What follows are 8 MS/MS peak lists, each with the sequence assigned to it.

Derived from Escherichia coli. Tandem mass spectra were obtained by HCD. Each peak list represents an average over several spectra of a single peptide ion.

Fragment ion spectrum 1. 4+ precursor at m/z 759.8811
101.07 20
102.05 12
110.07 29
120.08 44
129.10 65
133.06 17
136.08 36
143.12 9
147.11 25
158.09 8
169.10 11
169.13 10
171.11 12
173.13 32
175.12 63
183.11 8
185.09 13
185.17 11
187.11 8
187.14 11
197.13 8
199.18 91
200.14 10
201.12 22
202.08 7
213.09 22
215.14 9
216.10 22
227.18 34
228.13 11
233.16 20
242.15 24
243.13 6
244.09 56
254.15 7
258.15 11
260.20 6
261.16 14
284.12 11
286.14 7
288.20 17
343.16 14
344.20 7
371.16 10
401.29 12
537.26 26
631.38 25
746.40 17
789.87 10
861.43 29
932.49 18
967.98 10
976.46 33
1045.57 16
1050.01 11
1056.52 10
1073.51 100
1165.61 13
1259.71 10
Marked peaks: Q immonium at 101.07; E immonium at 102.05; Y immonium at 136.08; y1-NH3+ at 158.09; int(SI-CO) at 173.13; y1+ at 175.12; int(SI-H2O) at 183.11; int(PD-CO) at 185.09; a2+ at 199.18; int(QV-CO) at 200.14; int(SI) at 201.12; int(PD) at 213.09; int(EL-CO) at 215.14; int(DQ-CO) at 216.10; b2+ at 227.18; int(QV) at 228.13; int(GAL) at 242.15; int(EL) at 243.13; int(DQ) at 244.09; int(PDA) at 284.12; int(VEG) at 286.14; y2+ at 288.20; int(DQV) at 343.16; int(PDAS) at 371.16; y3+ at 401.29; y9++ at 537.26; y5+ at 631.38; y6+ at 746.40; y7+ at 861.43; y17++ at 967.98; y8+ at 976.46; y9+ at 1073.51
Interpretation: LIDQVEGALYEVKPDASIPDDDTELLR plus a sodium ion in place of a proton (+21.982 Da), site not determined
Estimated probability: 90%

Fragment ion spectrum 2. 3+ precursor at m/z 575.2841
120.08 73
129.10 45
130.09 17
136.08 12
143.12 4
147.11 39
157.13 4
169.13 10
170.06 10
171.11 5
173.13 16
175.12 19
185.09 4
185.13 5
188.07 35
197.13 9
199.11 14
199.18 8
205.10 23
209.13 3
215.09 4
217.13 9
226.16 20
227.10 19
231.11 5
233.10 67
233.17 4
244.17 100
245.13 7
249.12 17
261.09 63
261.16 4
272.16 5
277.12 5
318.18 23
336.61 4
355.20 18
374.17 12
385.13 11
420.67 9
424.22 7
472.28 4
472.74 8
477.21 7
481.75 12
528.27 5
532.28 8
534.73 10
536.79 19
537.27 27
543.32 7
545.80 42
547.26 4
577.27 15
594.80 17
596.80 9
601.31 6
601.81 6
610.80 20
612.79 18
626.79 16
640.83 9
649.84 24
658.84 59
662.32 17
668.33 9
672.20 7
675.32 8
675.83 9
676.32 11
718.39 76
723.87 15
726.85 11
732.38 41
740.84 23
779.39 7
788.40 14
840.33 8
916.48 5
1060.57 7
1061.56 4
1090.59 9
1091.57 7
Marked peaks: F immonium at 120.08; y1-H2O+ at 129.10; y1-NH3+ at 130.09; int(AV-CO) at 143.12; y1+ at 147.11; int(IA-CO) at 157.13; int(PV-CO) at 169.13; int(AV) at 171.11; int(IA) at 185.13; int(PV) at 197.13; int(EP-CO) at 199.11; int(FP-CO) at 217.13; y2-H2O+ at 226.16; int(EP) at 227.10; a2+ at 233.10; y2+ at 244.17; int(FP) at 245.13; int(EF-CO) at 249.12; b2+ at 261.09; y5++ at 272.16; int(EF) at 277.12; y3-H2O+ at 355.20; int(EFP) at 374.17; y4+ at 472.28; int(E(+37.96)PVI) at 477.21; y5+ at 543.32; y11-H2O++ at 601.31; y11-NH3++ at 601.81; y12-H2O++ at 649.84; y12++ at 658.84; b5+ at 672.20; y13-NH3++ at 723.87; y13++ at 732.38; y14-NH3++ at 788.40
Interpretation: MEFPEPVISIAVEPK + a potassium ion in place of a proton (+37.956 Da) (site open)
Estimated probability: 99%

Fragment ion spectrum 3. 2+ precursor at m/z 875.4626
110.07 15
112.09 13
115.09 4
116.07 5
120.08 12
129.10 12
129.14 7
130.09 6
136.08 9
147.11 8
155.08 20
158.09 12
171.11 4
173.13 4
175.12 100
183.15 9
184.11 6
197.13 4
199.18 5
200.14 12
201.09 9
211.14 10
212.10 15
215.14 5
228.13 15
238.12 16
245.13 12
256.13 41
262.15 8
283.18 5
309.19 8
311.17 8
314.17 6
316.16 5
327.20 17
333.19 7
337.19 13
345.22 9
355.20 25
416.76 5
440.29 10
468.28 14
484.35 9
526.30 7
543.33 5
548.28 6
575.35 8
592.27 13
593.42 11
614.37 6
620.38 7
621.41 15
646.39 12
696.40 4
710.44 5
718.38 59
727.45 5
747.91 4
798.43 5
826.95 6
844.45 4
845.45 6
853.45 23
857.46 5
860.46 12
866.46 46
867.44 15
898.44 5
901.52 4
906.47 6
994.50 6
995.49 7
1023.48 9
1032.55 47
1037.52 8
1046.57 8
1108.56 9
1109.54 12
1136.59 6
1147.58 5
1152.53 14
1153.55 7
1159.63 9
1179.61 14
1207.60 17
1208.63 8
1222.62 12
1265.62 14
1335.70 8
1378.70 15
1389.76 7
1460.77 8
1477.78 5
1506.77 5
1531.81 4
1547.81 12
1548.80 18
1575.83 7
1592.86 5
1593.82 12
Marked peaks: R-NH3 immonium at 112.09; b2+ at 155.08; y1-NH3+ at 158.09; y1+ at 175.12; int(PL-CO) at 183.15; int(PL) at 211.14; a3+ at 228.13; b3-H2O+ at 238.12; y2-NH3+ at 245.13; b3+ at 256.13; y2+ at 262.15; y3-NH3+ at 316.16; a4+ at 327.20; y3+ at 333.19; b4-H2O+ at 337.19; b4+ at 355.20; a5+ at 440.29; b5+ at 468.28; y5-NH3+ at 526.30; y5+ at 543.33; y6+ at 614.37; y7-NH3+ at 710.44; b7+ at 718.38; y7+ at 727.45; y14++ at 747.91; y15++ at 798.43; y16++ at 826.95; prec-H2O++ at 866.46; y9+ at 901.52; a10+ at 995.49; b10+ at 1023.48; y10+ at 1032.55; a11+ at 1108.56; b11+ at 1136.59; y11-NH3+ at 1152.53; a12+ at 1179.61; b12+ at 1207.60; y12-NH3+ at 1265.62; y13-NH3+ at 1378.70; y14-NH3+ at 1477.78; a16+ at 1547.81; a16+ 13C at 1548.80; b16+ at 1575.83
Interpretation: PGTVLIDMSSIAPLASR and a sodium ion in place of a proton (+21.982 Da), position not fixed by the fragments
Estimated probability: 99%

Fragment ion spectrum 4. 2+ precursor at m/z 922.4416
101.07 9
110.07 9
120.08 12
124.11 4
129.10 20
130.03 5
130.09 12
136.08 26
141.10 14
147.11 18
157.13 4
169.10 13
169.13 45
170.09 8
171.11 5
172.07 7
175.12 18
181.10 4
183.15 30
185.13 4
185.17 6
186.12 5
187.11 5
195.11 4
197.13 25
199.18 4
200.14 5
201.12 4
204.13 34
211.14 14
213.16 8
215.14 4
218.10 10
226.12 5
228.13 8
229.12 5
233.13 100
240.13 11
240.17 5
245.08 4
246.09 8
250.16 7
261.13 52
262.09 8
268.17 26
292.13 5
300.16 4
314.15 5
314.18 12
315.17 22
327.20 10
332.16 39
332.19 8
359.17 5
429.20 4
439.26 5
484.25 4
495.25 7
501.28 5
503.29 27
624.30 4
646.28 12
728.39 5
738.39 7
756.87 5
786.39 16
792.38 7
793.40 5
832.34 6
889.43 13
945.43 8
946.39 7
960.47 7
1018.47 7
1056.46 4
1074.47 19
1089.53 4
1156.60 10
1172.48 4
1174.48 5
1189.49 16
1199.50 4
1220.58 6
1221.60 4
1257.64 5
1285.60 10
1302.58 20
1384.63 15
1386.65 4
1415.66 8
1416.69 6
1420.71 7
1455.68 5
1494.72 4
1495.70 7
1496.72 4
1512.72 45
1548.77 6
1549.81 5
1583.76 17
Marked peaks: Q immonium at 101.07; y1-H2O+ at 129.10; y1-NH3+ at 130.09; Y immonium at 136.08; int(AP-CO) at 141.10; y1+ at 147.11; int(IA-CO) at 157.13; int(AP) at 169.10; int(PI-CO) at 183.15; int(IA) at 185.13; y2-H2O+ at 186.12; y2-NH3+ at 187.11; b2-CH4SO+ at 197.13; int(LD-CO) at 201.12; y2+ at 204.13; int(PI) at 211.14; int(LD) at 229.12; a2+ at 233.13; int(DE) at 245.08; b2+ at 261.13; b3-CH4SO+ at 268.17; int(YQ) at 292.13; int(IAD) at 300.16; b3-H2O+ at 314.15; y3-H2O+ at 314.18; y3-NH3+ at 315.17; b3+ at 332.16; y3+ at 332.19; int(IADE) at 429.20; int(PILD) at 439.26; y4+ at 495.25; y5+ at 624.30; y13++ at 756.87; y14++ at 792.38; y9-H2O+ at 1056.46; y9+ at 1074.47; b11-CH4SO+ at 1156.60; y10-NH3+ at 1172.48; y10+ at 1189.49; b11+ at 1220.58; b11+ 13C at 1221.60; y11+ at 1302.58; y12+ at 1415.66; y12+ 13C at 1416.69; y13-NH3+ at 1495.70; y13-NH3+ 13C at 1496.72; y14+ at 1583.76
Interpretation: M(+15.99)IAPILDEIADEYQGK + a sodium ion in place of a proton (+21.982 Da) (site open)
Estimated probability: 99%

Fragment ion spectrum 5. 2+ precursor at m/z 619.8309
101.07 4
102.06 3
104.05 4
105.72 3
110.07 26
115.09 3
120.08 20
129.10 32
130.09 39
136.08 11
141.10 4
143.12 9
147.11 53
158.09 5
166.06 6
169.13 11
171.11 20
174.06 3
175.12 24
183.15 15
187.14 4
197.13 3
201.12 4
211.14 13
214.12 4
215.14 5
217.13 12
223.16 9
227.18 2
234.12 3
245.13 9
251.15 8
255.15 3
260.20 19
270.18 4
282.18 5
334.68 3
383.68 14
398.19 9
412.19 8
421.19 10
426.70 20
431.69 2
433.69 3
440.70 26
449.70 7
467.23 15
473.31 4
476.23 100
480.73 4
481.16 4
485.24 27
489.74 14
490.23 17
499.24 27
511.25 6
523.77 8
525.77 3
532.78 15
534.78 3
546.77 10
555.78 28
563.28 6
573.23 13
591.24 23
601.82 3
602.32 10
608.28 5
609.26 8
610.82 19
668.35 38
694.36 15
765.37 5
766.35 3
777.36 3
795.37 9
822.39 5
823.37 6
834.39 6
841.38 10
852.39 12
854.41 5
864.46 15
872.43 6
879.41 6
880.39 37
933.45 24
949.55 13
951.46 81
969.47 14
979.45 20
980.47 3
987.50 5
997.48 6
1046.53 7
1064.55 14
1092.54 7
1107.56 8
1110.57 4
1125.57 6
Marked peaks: F immonium at 120.08; y1-H2O+ at 129.10; y1-NH3+ at 130.09; a2+ at 143.12; y1+ at 147.11; int(VP-CO) at 169.13; b2+ at 171.11; int(VP) at 197.13; int(GGV) at 214.12; int(PF-CO) at 217.13; int(PF) at 245.13; y2+ at 260.20; b3+ at 270.18; y5+ at 473.31; y9-H2O++ at 476.23; y9++ at 485.24; y10-H2O++ at 525.77; y10++ at 534.78; y11++ at 563.28; y6-H2O+ at 608.28; y6-NH3+ at 609.26; prec-H2O++ at 610.82; b7+ at 766.35; a8+ at 795.37; b8+ at 823.37; a9+ at 852.39; y8-H2O+ at 854.41; y8+ at 872.43; b9+ at 880.39; y9-H2O+ at 951.46; y9+ at 969.47; b10+ at 979.45; a11+ at 1064.55; b11+ at 1092.54; y11-H2O+ at 1107.56; y11+ at 1125.57
Interpretation: IGVPFVDGGVIK and a potassium ion in place of a proton (+37.956 Da), position not fixed by the fragments
Estimated probability: 99%

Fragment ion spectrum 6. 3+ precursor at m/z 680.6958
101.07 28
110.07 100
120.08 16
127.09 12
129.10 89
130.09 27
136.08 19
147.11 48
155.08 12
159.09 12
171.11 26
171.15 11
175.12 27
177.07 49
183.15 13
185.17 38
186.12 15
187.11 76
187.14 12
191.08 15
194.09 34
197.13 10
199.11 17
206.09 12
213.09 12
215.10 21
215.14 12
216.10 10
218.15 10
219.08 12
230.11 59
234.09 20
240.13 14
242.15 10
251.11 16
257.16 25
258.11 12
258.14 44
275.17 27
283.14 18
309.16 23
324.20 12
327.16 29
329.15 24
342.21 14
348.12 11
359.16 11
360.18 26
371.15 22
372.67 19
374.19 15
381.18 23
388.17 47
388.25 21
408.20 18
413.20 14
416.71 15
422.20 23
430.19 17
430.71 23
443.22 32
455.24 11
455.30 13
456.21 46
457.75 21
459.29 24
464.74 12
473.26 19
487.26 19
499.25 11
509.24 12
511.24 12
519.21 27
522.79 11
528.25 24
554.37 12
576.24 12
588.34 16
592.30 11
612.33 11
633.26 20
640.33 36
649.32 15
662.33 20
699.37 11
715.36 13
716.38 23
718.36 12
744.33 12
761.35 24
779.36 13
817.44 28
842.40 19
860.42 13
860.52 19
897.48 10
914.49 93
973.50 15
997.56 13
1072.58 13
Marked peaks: Q immonium at 101.07; H immonium at 110.07; y1-H2O+ at 129.10; y1-NH3+ at 130.09; y1+ at 147.11; y3-NH3++ at 186.12; y2-H2O+ at 257.16; y2-NH3+ at 258.14; y2+ at 275.17; int(PTQ-H2O) at 309.16; int(PTQ) at 327.16; int(QEA) at 329.15; int(GGKV) at 342.21; int(TQE) at 359.16; y3+ at 388.25; int(TQEA) at 430.19; int(PTQE) at 456.21; y8++ at 457.75; y4+ at 459.29; b5-CH4SO+ at 509.24; y5+ at 588.34; b12++ at 612.33; int(PTQEAI) at 640.33; y6-NH3+ at 699.37; y6+ at 716.38; b14-NH3++ at 718.36; y7+ at 817.44; y8-NH3+ at 897.48; y8+ at 914.49
Interpretation: KCGHM(+15.99)GGKVLVPTQEAIQK
Estimated probability: 98%

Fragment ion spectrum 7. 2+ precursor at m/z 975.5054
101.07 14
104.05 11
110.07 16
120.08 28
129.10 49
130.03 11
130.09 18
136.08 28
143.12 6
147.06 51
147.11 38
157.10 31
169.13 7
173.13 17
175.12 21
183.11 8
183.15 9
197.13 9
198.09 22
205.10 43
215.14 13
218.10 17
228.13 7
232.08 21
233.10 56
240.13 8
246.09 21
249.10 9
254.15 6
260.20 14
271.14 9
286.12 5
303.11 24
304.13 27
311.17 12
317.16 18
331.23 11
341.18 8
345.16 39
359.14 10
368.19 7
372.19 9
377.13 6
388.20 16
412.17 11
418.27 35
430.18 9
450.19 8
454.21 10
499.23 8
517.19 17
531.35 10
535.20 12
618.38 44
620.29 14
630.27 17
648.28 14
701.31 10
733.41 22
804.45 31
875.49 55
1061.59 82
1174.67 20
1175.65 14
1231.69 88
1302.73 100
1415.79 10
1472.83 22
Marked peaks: M immonium at 104.05; y1-H2O+ at 129.10; y1-NH3+ at 130.09; y1+ at 147.11; a2+ at 205.10; int(AC(+71.04)-CO) at 218.10; int(C(+71.04)G) at 232.08; b2+ at 233.10; int(AC(+71.04)) at 246.09; y2+ at 260.20; b3-H2O+ at 286.12; int(AC(+71.04)G) at 303.11; b3+ at 304.13; y3+ at 331.23; int(C(+71.04)GI) at 345.16; int(MAC(+71.04)) at 377.13; y4+ at 418.27; b5-H2O+ at 517.19; y5+ at 531.35; b5+ at 535.20; y6+ at 618.38; a6+ at 620.29; b6-H2O+ at 630.27; b6+ at 648.28; b7-H2O+ at 701.31; y7+ at 733.41; y8+ at 804.45; y9+ at 875.49; y11+ at 1061.59; y12+ at 1174.67; y12+ 13C at 1175.65; y13+ at 1231.69; y14+ at 1302.73; y16+ at 1472.83
Interpretation: TMAC(+71.04)GIAGLSVAADSLSAIK
Estimated probability: 99%

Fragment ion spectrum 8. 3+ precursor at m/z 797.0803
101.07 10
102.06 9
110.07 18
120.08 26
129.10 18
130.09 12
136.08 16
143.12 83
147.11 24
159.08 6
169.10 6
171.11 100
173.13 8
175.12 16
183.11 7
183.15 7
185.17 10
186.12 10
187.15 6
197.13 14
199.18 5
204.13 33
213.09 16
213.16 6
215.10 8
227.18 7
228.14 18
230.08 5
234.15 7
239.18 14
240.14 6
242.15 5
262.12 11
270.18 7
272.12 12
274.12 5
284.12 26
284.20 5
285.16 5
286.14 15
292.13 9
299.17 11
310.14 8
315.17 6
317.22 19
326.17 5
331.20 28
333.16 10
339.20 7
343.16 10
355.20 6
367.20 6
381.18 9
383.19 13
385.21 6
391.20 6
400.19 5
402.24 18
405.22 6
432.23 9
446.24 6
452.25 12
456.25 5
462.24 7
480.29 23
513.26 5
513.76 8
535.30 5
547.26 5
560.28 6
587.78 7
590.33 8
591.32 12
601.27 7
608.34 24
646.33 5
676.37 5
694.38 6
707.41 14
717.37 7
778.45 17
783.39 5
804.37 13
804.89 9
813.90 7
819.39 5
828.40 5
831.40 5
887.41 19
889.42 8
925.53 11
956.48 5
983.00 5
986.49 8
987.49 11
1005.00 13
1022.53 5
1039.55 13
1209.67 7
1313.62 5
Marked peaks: y1-H2O+ at 129.10; y1-NH3+ at 130.09; a2+ at 143.12; y1+ at 147.11; b2+ at 171.11; y2+ at 234.15; int(PDA) at 284.12; b3+ at 284.20; int(DAV) at 286.14; int(PPD) at 310.14; y3+ at 331.20; int(PPDA) at 381.18; int(PDAV) at 383.19; y4-NH3+ at 385.21; y4+ at 402.24; y16++ at 813.90; y19++ at 956.48; y20++ at 1005.00; y13+ at 1313.62
Interpretation: VALPPDAVLTVTLSDASLADAPSK with a potassium ion in place of a proton (+37.956 Da) (unlocalised)
Estimated probability: 90%